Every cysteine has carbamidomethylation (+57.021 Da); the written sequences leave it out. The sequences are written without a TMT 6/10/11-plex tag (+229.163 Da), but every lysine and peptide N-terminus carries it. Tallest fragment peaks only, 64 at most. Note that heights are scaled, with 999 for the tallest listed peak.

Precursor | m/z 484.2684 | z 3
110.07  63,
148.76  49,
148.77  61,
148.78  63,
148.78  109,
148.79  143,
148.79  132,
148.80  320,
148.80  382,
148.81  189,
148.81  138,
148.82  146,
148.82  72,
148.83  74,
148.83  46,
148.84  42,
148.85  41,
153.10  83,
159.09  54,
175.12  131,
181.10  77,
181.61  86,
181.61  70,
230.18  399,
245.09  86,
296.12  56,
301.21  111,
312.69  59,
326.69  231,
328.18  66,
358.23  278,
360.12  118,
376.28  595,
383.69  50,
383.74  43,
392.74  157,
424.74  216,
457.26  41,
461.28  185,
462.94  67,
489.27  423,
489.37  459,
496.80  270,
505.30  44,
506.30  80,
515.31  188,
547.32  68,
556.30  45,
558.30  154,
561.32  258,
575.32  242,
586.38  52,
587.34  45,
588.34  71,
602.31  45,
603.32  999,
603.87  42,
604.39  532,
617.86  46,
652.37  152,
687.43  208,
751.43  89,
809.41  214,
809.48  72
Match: AGMNPM(ox)DLK
Probability correct: 99%
Modifications: oxidation on M6 | Molecular formula: C56[13C]8H109N13[15N]2O18S2 | Monoisotopic mass: 1449.7726 Da | Precursor error: +7.4 ppm | Bond coverage: 8 of 8 | Species: Escherichia coli | Measured neutral mass: 1449.783 Da | Residues whose order the peaks leave open: none
Identified fragments: {"y1": 376.28, "y2": 489.37, "y3": 604.39, "y4": 751.43, "y5++": 424.74, "b1": 301.21, "b2": 358.23, "b3": 489.27, "b4": 603.32, "y3-H2O": 586.38, "y4-CH4SO": 687.43, "y5-CH4SO++": 392.74, "a3": 461.28, "a4": 575.32, "precursor-CH4SO+++": 462.94}

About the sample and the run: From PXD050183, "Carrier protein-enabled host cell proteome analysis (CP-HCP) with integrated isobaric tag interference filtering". The sample under study is from Escherichia coli. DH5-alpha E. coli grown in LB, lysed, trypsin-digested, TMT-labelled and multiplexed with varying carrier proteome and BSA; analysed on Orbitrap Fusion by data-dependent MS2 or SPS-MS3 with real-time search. Sample conditions: strain: DH5-alpha; material: cell lysate digest; medium: LB broth. The protease here was trypsin. Instrument = Orbitrap Fusion; fragmentation = HCD.